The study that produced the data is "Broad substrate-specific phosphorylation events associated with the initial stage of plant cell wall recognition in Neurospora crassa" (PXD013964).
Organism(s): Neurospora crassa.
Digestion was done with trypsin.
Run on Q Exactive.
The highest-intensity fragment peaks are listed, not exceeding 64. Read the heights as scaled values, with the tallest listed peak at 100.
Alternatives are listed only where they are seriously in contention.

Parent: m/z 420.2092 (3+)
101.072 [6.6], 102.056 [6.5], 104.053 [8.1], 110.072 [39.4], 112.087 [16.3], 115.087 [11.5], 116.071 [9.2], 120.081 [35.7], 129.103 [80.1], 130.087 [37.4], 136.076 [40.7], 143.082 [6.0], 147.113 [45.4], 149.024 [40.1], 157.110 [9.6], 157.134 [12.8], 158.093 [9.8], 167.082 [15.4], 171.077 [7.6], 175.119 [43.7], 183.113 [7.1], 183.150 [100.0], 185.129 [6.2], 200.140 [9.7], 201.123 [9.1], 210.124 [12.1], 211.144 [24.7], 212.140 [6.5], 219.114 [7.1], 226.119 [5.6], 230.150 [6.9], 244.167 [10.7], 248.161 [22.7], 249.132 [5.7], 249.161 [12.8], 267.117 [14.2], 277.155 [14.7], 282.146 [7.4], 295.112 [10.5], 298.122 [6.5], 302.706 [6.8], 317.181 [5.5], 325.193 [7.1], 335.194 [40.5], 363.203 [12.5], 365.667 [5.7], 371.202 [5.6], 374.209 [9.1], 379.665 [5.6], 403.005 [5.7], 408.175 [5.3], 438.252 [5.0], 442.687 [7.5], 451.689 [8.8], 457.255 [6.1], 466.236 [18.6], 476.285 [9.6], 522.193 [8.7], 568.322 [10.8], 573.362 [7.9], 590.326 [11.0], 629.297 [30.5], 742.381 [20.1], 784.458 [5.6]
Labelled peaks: 147.113 (y1+ +K); 522.193 (b5+); 379.665 (b7++ +VH); 408.175 (b8++ +G); 451.689 (b9++ +S); 129.103 (y1-H2O+); 130.087 (y1-NH3+); 442.687 (b9-H2O++); 101.072 (Q immonium); 110.072 (H immonium)
Plausible peptides: {"(-17.03)-QGTHDVHGSPLK": "90%"}
Mods: cyclisation to pyroglutamate on the N-terminus; Chemical formula: C54H83N17O18; Precursor mass error: -3.5 ppm; Explained intensity: 24%; Cleavages seen: 5 of 11; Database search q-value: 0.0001; From protein: Transketolase (NCU01328, F5HDV2); Location: 259-270; Precursor neutral mass: 1257.606 Da